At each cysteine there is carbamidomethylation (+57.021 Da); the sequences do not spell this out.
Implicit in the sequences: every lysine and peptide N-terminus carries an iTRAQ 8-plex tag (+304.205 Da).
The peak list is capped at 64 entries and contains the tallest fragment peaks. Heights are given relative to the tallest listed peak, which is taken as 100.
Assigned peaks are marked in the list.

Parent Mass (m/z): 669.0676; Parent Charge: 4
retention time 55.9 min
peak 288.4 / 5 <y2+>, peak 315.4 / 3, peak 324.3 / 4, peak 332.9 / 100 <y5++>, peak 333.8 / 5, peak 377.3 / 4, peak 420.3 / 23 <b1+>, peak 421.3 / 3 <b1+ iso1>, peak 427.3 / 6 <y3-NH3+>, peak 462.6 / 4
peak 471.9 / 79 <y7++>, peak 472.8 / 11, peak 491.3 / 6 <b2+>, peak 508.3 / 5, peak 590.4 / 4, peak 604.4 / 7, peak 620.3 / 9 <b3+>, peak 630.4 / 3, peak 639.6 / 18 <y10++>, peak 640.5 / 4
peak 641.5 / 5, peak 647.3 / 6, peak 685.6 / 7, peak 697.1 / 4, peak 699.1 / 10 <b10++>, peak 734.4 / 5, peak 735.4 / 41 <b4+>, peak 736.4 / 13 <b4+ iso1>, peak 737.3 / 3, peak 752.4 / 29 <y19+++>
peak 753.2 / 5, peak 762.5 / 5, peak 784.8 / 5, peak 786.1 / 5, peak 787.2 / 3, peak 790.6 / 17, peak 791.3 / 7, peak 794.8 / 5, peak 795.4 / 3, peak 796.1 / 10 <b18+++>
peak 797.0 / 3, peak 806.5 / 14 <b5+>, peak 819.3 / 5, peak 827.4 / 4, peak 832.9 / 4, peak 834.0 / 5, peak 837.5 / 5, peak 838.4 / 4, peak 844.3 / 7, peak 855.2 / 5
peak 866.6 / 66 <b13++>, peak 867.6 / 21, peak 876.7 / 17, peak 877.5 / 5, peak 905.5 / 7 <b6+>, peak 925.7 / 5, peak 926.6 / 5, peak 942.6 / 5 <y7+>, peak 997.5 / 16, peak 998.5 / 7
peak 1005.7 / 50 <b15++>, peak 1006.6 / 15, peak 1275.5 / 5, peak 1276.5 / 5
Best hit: DAEDAVYGRDGYDYDGYRLR, 0.99
PTMs: only the fixed ones
Calculated mass: 2672.2410 Da
Precursor error: +0.1 ppm
Intensity explained: 64%
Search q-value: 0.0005
Observed mass: 2672.241 Da

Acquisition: This one is from Rattus rattus. The sample: material: INS-1E insulinoma cells; strain: INS-1E. The digest was prepared with trypsin. The peptide ions were fragmented by CID; the mass spectrometer was LTQ Orbitrap Velos. Fragment masses are of low resolution, good to about 0.5 m/z.